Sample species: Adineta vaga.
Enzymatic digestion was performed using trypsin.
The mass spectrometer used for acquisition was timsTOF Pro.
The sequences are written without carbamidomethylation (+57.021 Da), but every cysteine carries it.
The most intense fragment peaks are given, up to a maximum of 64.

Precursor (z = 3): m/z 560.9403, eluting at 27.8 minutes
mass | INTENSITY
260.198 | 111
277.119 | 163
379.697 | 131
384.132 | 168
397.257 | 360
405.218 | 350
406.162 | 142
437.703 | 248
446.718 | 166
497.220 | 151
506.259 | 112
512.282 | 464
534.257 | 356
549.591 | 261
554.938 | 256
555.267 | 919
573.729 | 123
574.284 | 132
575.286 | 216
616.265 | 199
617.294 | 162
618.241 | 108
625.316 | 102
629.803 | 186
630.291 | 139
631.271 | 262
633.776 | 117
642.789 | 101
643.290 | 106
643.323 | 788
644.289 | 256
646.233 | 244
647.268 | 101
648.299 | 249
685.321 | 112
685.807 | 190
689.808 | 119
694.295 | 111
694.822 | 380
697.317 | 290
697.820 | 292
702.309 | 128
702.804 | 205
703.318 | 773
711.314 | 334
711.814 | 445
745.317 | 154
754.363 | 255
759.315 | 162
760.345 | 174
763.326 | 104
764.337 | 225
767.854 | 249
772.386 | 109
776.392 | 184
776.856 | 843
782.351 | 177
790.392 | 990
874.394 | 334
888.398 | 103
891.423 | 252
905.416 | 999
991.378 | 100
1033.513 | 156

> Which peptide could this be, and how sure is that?
KFDENKEFMDHIK (98%)

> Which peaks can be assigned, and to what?
ion	m/z
y6	790.392
prec-NH3(3+)	555.267
y12(2+)	776.856
y5	643.323
y11(2+)	703.318
y4	512.282
b11(2+) 13C	711.814
y11-NH3(2+)	694.822
y3	397.257
b11(2+)	711.314
b7-NH3	874.394
prec-H2O(3+)	554.938
b7	891.423
b12(2+)	767.854
b7-NH3(2+)	437.703
b11-NH3(2+)	702.804
b5-H2O	616.265
internal MDH	384.132
internal EF	277.119
internal MDHI	497.220
b11-H2O(2+)	702.309
b10-H2O(2+)	633.776
y2	260.198
y6-H2O	772.386
b10(2+) 13C	643.290
y5-H2O	625.316
b10(2+)	642.789

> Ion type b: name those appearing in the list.
b7, b10, b11 and b12.

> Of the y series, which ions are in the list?
y2, y3, y4, y5, y6, y11 and y12.

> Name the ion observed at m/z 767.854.
m/z 767.854 = b12(2+); the first 12 residues (KFDENKEFMDHI), charge 2+.